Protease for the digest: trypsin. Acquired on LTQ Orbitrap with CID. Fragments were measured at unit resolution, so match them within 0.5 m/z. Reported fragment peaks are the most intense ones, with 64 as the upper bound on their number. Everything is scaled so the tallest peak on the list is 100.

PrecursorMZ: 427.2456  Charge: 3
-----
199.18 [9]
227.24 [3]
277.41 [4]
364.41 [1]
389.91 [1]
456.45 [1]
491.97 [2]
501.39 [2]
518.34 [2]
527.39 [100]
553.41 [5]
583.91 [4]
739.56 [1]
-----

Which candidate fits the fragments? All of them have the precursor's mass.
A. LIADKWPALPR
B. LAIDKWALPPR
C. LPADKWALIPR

(A)
Matched b and y ions per candidate: 9 for A, 7 for B and 2 for C.

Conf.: 99%
Peak assignments: y4 = 456.45, y5++ = 277.41, y6 = 739.56, y8++ = 491.97, y9++ = 527.39, y10++ = 583.91, b2 = 227.24, a2 = 199.18